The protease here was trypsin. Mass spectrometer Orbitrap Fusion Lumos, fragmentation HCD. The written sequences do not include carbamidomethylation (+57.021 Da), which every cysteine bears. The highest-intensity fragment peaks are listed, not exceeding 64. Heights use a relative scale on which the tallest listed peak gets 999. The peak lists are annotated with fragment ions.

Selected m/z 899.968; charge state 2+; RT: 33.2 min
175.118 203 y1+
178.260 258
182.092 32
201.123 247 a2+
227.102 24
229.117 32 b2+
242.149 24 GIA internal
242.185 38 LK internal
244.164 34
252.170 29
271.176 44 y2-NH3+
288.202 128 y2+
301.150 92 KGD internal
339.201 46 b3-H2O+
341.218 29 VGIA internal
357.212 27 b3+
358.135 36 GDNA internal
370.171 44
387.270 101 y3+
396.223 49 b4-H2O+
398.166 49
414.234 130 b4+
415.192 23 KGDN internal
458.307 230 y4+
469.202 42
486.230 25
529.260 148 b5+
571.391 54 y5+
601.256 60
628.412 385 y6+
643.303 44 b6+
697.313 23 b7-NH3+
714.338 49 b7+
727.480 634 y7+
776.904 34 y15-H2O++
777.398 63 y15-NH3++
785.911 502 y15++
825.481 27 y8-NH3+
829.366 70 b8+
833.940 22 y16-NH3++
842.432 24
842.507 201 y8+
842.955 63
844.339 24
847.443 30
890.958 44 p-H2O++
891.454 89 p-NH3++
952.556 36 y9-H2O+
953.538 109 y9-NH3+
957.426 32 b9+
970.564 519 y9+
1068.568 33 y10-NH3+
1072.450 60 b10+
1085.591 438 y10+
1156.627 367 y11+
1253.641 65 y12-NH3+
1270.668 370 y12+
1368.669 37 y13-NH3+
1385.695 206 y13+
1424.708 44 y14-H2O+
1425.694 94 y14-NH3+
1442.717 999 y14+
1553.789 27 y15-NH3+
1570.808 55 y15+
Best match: DLKGDNADQDVGIAVLR (confident)
Molecular formula: C75H127N23O28; Matched intensity: 91%; Bond coverage: 15 of 16; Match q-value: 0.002